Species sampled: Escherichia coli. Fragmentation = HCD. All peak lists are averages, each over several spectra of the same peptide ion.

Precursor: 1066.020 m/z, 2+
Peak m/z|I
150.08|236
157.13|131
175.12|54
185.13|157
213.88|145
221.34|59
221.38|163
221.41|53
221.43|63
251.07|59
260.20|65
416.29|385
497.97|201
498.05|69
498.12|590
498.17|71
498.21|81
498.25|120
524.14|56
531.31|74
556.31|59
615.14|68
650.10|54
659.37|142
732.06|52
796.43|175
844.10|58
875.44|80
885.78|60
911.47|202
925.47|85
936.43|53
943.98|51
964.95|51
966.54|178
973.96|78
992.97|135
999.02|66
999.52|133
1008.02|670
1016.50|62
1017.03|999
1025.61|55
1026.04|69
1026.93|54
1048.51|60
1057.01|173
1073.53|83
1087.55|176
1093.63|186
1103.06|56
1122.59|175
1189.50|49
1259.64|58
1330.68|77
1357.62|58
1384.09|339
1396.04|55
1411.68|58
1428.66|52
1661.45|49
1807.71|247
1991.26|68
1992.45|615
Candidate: AIVGSGAFAHSS[+79.9663]GIHQDGVLK
Confidence: moderate
Also possible: AIVGSGAFAHS[+79.9663]SGIHQDGVLK (very weak)
Too few site-determining ions to place the modification firmly.
Taxon: Escherichia coli
Peak assignments (first sequence): 1017.03: p-H3PO4 2+ | 416.29: y4 | 911.47: b10 | 966.54: y9 | 1122.59: y11-H3PO4 | 796.43: y7 | 1057.01: p-H2O 2+ | 185.13: b2 | 659.37: y6 | 992.97: b20 2+ | 157.13: a2 | 875.44: y18-H3PO4 2+ | 973.96: y19 2+ | 1330.68: y13-H3PO4 | 531.31: y5 | 260.20: y2 | 556.31: b7 | 1357.62: y12 | 1259.64: y12-H3PO4 | 936.43: b19 2+ | 1428.66: y13 | 943.98: b20-H3PO4 2+ | 964.95: y19-H2O 2+